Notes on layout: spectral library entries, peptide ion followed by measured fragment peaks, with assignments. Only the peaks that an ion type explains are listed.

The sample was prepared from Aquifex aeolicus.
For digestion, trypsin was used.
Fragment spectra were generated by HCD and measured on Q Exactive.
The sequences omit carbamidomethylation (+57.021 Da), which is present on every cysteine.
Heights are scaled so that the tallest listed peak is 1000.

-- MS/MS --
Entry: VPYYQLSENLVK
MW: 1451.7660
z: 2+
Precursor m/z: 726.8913
m/z,I,assignment
169.134,208,a(2)
197.129,620,b(2)
246.182,189,y(2)
360.192,183,b(3)
424.187,273,internal-PYY
444.209,143,internal-LSEN
552.245,272,internal-PYYQ
665.327,208,internal-PYYQL
677.359,647,y(11)(2+)
689.384,466,y(6)
913.500,164,y(8)-17
914.510,186,y(8)-17+i
930.528,533,y(8)
1093.591,1000,y(9)
1207.609,146,b(10)
1208.605,155,b(10)+i
1256.659,583,y(10)
How sure: 99%

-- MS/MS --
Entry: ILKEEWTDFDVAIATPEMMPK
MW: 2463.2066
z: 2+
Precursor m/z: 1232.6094
m/z,I,assignment
199.180,119,a(2)
226.155,123,y(2)-18
227.102,148,internal-PE
227.175,68,b(2)
242.186,83,internal-LK
244.165,729,y(2)
258.146,71,internal-KE
355.272,78,b(3)
358.143,179,internal-PEM
375.208,170,y(3)
387.187,114,internal-KEE
466.303,69,b(4)-18
484.313,223,b(4)
489.185,113,internal-PEMM
506.246,143,y(4)
573.269,149,internal-KEEW
613.352,228,b(5)
732.340,1000,y(6)
771.444,98,a(6)
781.422,72,b(6)-18
799.430,243,b(6)
833.391,375,y(7)
882.479,65,b(7)-18
900.484,117,b(7)
904.424,437,y(8)
997.504,66,b(8)-18
1015.507,129,b(8)
1017.508,227,y(9)
1088.549,367,y(10)
1119.528,142,y(19)(2+)
1162.569,94,b(9)
1187.624,205,y(11)
1224.104,124,precursor-17(2+)
1277.594,177,b(10)
1302.642,210,y(12)
1376.663,124,b(11)
1377.664,161,b(11)+i
1447.718,153,b(12)
1449.705,278,y(13)
1560.797,140,b(13)
1564.735,242,y(14)
1631.850,95,b(14)
1665.789,320,y(15)
1732.876,189,b(15)
1851.871,218,y(16)
1980.902,123,y(17)
1981.900,191,y(17)+i
2109.929,159,y(18)
2221.021,65,b(19)
How sure: 99%

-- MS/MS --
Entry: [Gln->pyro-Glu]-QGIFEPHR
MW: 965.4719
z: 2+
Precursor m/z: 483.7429
m/z,I,assignment
169.061,20,b(2)
175.119,253,y(1)
199.107,19,internal-EP-28
207.124,19,internal-PH-28
227.103,29,internal-EP
233.165,272,internal-IF-28
235.119,36,internal-PH
249.123,89,internal-FE-28
254.150,100,a(3)
260.635,41,y(4)-18(2+)
261.159,39,internal-IF
277.118,184,internal-FE
282.145,66,b(3)
295.154,32,y(2)-17
312.178,55,y(2)
343.174,40,y(5)(2+)
390.203,13,internal-IFE
391.220,22,y(3)-18
392.203,44,y(3)-17
401.218,94,a(4)
409.231,1000,y(3)
429.213,63,b(4)
520.263,102,y(4)-18
538.273,263,y(4)
667.335,25,y(5)-18
685.342,259,y(5)
How sure: 99%